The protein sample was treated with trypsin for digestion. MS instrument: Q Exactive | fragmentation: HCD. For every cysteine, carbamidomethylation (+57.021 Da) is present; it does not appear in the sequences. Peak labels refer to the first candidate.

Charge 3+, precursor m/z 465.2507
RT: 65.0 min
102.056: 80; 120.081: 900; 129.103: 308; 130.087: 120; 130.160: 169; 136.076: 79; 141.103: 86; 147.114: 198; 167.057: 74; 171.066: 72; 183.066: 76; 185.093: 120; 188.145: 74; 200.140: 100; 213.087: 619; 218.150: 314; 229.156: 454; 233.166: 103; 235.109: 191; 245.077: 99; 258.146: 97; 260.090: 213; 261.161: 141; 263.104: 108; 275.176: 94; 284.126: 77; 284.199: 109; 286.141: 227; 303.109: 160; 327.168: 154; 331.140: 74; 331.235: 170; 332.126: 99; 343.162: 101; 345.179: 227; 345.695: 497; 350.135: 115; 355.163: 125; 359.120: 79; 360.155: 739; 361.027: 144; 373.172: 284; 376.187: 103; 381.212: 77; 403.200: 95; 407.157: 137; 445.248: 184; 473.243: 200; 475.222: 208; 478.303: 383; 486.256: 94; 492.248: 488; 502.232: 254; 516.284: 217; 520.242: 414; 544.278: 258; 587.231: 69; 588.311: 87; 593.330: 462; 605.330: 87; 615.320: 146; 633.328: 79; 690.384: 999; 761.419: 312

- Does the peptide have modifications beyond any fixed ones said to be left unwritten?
  No.

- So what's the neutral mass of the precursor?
  The value is 1392.730 Da, the product of (m/z − 1.00728) and 3.

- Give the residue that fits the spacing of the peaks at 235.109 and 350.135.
  The match is aspartate (D): gap 115.026, residue mass 115.027.

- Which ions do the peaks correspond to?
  [(147.114, "y1 +K"), (218.150, "y2 +A"), (331.235, "y3 +L"), (478.303, "y4 +F"), (593.330, "y5 +D"), (690.384, "y6 +P"), (345.695, "y6++"), (761.419, "y7 +A"), (381.212, "y7++"), (235.109, "b2 +FS"), (350.135, "b3 +D"), (407.157, "b4 +G"), (520.242, "b5 +L"), (633.328, "b6 +I"), (129.103, "y1-H2O"), (130.087, "y1-NH3"), (200.140, "y2-H2O"), (332.126, "b3-H2O"), (502.232, "b5-H2O"), (615.320, "b6-H2O"), (492.248, "a5"), (605.330, "a6"), (185.093, "int(PD-CO)"), (213.087, "int(PD)"), (233.166, "int(FL-CO)"), (260.090, "int(SDG)"), (261.161, "int(FL)"), (263.104, "int(DF)"), (284.126, "int(APD)"), (284.199, "int(GLI)"), (286.141, "int(DGL)"), (360.155, "int(PDF)"), (373.172, "int(SDGL)"), (376.187, "int(DFL)"), (473.243, "int(PDFL)"), (544.278, "int(PDFLA)"), (120.081, "imm(F)")]

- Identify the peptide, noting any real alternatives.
  FSDGLIAPDFLAK (very strong, 99%)

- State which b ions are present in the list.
  b2, b3, b4, b5 and b6.

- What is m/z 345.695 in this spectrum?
  m/z 345.695 corresponds to y6++, i.e. the last 6 residues (PDFLAK), charge 2+.

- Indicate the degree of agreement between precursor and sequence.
  Error +1.0 ppm vs. calculated m/z 465.2502.